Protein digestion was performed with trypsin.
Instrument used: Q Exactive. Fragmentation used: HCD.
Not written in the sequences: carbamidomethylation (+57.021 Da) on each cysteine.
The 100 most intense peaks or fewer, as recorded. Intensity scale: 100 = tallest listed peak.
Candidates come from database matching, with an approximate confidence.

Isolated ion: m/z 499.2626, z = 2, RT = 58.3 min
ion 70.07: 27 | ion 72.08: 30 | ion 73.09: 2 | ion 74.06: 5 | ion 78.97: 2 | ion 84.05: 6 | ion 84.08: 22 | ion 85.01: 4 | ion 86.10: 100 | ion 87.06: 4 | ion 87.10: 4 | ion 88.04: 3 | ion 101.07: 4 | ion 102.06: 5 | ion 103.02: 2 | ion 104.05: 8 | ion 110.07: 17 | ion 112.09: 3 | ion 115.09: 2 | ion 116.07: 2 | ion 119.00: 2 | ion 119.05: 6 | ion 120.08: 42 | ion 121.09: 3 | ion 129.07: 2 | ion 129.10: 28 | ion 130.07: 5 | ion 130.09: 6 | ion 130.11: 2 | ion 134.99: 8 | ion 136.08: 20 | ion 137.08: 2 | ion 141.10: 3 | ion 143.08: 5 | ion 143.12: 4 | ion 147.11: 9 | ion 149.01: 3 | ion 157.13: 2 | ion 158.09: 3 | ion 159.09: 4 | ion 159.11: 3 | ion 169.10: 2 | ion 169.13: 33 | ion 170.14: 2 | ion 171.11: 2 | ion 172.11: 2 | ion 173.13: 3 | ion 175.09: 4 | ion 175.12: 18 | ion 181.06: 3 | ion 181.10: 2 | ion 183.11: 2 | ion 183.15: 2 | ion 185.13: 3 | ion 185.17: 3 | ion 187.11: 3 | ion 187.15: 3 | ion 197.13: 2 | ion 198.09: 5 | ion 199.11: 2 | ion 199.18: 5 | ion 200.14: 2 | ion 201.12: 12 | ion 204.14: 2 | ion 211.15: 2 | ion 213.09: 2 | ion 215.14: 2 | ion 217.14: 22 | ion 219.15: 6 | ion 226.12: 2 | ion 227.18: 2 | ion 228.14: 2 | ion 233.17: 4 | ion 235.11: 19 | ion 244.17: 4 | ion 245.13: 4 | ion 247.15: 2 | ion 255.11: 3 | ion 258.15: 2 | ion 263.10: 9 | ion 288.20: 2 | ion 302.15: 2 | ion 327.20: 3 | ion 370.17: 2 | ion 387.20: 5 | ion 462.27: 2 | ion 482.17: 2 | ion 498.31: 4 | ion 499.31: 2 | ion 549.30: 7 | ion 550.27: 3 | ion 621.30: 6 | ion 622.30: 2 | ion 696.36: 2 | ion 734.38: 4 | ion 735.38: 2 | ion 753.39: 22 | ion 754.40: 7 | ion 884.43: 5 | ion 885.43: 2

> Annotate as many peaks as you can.
m/z 175.12: y1
m/z 462.27: y4
m/z 549.30: y5
m/z 696.36: y6
m/z 753.39: y7
m/z 884.43: y8
m/z 245.13: b2
m/z 302.15: b3
m/z 158.09: y1-NH3
m/z 735.38: y7-H2O
m/z 217.14: a2
m/z 86.10: immonium L/I
m/z 104.05: immonium M
m/z 112.09: immonium R-NH3
m/z 120.08: immonium F
m/z 87.10: immonium L/I isotope
m/z 121.09: immonium F isotope
m/z 754.40: y7 isotope
m/z 885.43: y8 isotope

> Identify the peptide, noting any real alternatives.
LMGFSSLSR
Est. probability: 99%
Other possibilities: n/a